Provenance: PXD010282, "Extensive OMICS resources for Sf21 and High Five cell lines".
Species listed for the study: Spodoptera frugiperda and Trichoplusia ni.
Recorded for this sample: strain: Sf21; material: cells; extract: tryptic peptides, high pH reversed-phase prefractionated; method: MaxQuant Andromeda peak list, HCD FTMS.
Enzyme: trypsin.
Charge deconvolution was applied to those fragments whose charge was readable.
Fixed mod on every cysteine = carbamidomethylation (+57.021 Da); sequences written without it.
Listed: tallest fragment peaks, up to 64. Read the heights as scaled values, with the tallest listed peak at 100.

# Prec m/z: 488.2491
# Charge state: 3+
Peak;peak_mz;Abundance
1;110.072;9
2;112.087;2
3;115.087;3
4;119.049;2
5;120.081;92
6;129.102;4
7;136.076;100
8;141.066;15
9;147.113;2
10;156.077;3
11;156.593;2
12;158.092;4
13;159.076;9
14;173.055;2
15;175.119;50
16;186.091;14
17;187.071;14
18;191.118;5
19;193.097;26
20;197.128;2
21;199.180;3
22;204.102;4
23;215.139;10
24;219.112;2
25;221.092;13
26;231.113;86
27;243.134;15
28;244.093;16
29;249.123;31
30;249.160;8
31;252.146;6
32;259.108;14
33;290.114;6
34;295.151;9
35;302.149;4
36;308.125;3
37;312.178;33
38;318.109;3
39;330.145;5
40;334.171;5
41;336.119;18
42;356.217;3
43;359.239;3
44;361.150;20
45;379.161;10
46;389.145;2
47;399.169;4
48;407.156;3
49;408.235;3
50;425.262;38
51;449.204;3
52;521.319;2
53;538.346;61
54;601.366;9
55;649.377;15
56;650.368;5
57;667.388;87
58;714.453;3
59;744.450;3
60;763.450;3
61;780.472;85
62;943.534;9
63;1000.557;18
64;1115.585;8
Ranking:
  EFADGYLELLHR: almost certain, 99%
Mods: none; Theoretical neutral mass: 1461.7252 Da; Precursor error: +0.2 ppm; Explained intensity: 78%; Bond coverage: 9 of 11; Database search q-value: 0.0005; From protein: DNA/RNA-binding protein KIN17 (LOC118278526, A0A2H1VG81); Position in protein: 72-83; Precursor neutral mass: 1461.725 Da
Ions assigned: imm H 110.072; imm R-NH3 112.087; imm F 120.081; imm Y 136.076; y2++ 156.593; y1-NH3 158.092; internal AD-CO 159.076; internal DG 173.055; y1 175.119; internal AD 187.071; internal FA-CO 191.118; internal GY-CO 193.097; internal LE-CO 215.139; internal FA 219.112; internal GY 221.092; internal LE 243.134; internal ADG 244.093; a2 249.123; b2-H2O 259.108; y2-NH3 295.151; y2 312.178; b3-H2O 330.145; internal DGY 336.119; internal LEL 356.217; internal ADGY 407.156; y3-NH3 408.235; y3 425.262; internal DGYL 449.204; y4-NH3 521.319; y4 538.346; y5-H2O 649.377; y5-NH3 650.368; y5 667.388; y6-NH3 763.450; y6 780.472; y7 943.534; y8 1000.557; y9 1115.585